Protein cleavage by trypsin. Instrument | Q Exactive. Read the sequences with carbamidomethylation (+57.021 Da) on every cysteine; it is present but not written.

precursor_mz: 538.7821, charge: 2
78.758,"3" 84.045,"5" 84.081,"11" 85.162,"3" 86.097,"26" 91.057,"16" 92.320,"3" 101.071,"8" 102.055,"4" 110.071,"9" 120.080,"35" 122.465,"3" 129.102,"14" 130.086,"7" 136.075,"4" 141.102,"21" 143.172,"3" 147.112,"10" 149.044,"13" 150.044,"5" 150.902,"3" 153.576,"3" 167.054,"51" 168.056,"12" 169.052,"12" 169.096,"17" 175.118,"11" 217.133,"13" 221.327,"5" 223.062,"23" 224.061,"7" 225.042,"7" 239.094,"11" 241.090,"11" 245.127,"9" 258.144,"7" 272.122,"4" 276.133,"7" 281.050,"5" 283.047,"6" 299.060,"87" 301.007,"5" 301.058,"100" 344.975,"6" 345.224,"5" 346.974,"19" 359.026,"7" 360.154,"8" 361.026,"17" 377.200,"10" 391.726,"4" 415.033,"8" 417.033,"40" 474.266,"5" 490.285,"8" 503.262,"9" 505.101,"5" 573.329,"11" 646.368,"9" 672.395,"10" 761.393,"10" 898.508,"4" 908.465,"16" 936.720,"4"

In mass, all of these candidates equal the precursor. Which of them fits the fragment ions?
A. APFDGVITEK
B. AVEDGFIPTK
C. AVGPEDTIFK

Option A.

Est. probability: 99%
Fragment matches: {"84.045": "E-H2O immonium", "84.081": "K-NH3 immonium", "86.097": "L/I immonium", "102.055": "E immonium", "120.080": "F immonium", "129.102": "y1-H2O", "130.086": "y1-NH3", "141.102": "a2", "147.112": "y1", "169.096": "b2", "258.144": "y2-H2O", "272.122": "DGV internal", "360.154": "PFD internal", "377.200": "y3", "490.285": "y4", "503.262": "y9^2", "646.368": "y6", "761.393": "y7", "908.465": "y8"}